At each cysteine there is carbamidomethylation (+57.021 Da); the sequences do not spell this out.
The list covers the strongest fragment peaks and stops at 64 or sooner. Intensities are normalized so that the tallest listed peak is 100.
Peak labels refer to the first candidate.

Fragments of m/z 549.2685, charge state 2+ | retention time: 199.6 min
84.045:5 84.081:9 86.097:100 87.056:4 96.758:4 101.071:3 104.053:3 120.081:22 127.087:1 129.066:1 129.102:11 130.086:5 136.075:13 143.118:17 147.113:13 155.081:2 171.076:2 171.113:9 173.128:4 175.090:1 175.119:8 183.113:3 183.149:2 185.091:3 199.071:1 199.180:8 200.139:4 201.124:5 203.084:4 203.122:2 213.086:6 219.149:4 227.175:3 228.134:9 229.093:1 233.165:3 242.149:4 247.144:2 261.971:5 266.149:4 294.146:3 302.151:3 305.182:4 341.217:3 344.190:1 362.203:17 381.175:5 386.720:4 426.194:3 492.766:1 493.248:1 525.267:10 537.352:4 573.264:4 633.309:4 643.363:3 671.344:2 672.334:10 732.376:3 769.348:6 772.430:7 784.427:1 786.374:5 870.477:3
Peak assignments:
84.045,a1
84.081,K-NH3 immonium
86.097,L/I immonium
87.056,N immonium
101.071,Q immonium
120.081,F immonium
129.102,y1-H2O
130.086,y1-NH3
136.075,Y immonium
147.113,y1
171.076,a2
173.128,int(SL-CO)
183.113,int(SL-H2O)
199.071,b2
200.139,int(LN-CO)
201.124,int(SL)
228.134,int(LN)
294.146,b3-H2O
305.182,y3
344.190,y4-H2O
362.203,y4
426.194,b4
525.267,y5
573.264,b5
672.334,y6
769.348,y7-NH3
786.374,y7
What it could be:
1. (pyro)-QSLNFYGGTK [0.99]
Mods: cyclisation to pyroglutamate on the N-terminus
Chemical formula: C50H72N12O16
Precursor mass error: +3.2 ppm
Protein: DOMON domain-containing protein (TRIADDRAFT_64351, B3SB41)
Order not shown by the fragments: Q1-S2, G8-T9

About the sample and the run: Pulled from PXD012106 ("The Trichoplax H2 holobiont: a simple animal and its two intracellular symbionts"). The analysed material came from Trichoplax sp. H2. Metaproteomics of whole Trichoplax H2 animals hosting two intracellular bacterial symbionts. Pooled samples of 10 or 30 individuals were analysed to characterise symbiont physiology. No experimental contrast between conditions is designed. Sample details: material: whole animals. Protease used: trypsin. Setup: Q Exactive, HCD.